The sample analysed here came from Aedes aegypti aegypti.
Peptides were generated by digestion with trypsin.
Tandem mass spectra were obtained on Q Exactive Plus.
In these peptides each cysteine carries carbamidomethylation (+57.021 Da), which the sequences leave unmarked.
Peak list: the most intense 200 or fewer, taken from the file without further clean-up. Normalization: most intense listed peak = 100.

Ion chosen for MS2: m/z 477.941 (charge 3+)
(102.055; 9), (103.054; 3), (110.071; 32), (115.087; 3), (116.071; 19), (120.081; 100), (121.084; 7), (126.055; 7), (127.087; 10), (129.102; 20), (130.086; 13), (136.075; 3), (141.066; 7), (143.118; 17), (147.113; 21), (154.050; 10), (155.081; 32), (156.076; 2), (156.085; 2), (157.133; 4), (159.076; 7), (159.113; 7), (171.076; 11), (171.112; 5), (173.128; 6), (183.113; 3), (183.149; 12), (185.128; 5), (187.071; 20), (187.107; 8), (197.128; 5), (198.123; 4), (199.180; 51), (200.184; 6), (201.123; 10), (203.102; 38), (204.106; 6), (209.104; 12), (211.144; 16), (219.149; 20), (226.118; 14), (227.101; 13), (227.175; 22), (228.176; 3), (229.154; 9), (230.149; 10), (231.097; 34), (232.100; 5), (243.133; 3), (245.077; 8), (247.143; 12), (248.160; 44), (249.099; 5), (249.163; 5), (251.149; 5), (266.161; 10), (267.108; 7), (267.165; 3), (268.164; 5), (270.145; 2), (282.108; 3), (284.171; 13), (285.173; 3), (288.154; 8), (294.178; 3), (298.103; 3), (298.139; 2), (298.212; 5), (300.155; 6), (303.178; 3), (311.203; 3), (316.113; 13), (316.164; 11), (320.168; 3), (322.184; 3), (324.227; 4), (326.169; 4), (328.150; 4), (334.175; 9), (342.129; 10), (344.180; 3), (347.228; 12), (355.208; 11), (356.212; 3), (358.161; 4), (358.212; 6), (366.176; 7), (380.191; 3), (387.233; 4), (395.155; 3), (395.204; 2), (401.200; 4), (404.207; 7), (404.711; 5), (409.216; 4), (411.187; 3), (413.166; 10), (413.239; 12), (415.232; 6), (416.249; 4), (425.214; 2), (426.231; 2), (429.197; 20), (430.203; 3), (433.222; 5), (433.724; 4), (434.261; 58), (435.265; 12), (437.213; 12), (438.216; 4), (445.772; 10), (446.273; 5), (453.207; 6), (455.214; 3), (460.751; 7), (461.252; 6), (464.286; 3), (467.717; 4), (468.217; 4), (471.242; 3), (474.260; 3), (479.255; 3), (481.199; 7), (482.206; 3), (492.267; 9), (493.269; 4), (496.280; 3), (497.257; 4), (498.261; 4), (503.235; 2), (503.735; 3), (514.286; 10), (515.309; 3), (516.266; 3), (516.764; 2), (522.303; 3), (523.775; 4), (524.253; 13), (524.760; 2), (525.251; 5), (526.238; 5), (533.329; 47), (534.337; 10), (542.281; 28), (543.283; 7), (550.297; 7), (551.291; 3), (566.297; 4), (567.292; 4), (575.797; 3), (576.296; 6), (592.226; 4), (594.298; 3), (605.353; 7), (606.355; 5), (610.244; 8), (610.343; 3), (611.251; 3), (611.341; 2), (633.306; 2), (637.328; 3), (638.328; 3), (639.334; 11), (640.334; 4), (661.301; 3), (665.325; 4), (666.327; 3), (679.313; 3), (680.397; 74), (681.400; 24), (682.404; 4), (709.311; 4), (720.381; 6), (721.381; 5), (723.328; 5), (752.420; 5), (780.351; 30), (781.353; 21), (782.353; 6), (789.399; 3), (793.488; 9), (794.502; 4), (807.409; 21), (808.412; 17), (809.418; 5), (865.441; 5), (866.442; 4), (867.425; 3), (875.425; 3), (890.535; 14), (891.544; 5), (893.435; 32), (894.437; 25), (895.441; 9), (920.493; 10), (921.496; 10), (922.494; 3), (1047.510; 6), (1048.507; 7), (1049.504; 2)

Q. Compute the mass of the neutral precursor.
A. The expression (m/z − 1.00728) × 3 evaluates to 1430.801 Da.

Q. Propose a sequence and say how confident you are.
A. {"LIADEPLFVSVTK": "99%"}

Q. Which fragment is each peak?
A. 102.055: imm(E), 116.071: y2-NH3++, 120.081: imm(F), 121.084: imm(F) isotope, 129.102: y1-H2O, 130.086: y1-NH3, 147.113: y1, 157.133: internal IA-CO, 159.076: internal AD-CO, 159.113: internal VS-CO, 173.128: internal VT-CO, 183.113: internal VT-H2O, 183.149: internal PL-CO, 185.128: internal IA, 187.071: internal AD, 187.107: internal VS, 199.180: a2, 200.184: a2 isotope, 201.123: internal VT, 211.144: internal PL, 219.149: internal FV-CO, 227.101: internal EP, 227.175: b2, 228.176: b2 isotope, 230.149: y2-H2O, 245.077: internal DE, 247.143: internal FV, 248.160: y2, 249.163: y2 isotope, 270.145: internal SVT-H2O, 288.154: internal SVT, 298.103: internal ADE-H2O, 298.212: b3, 300.155: internal IAD, 316.113: internal ADE, 316.164: internal FVS-H2O, 334.175: internal FVS, 342.129: internal DEP, 347.228: y3, 358.212: internal PLF, 413.166: internal ADEP, 413.239: b4, 416.249: y4-H2O, 429.197: internal IADE, 430.203: internal IADE isotope, 434.261: y4, 435.265: y4 isotope, 445.772: y8++, 446.273: y8++ isotope, 455.214: internal DEPL, 514.286: a5, 533.329: y5, 534.337: y5 isotope, 542.281: b5, 543.283: b5 isotope, 611.341: a6, 639.334: b6, 640.334: b6 isotope, 680.397: y6, 681.400: y6 isotope, 682.404: y6 2nd isotope, 752.420: b7, 793.488: y7, 890.535: y8, 891.544: y8 isotope

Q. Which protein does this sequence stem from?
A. Uncharacterized protein (5578352, A0A1S4F4X2), residues 139 to 151.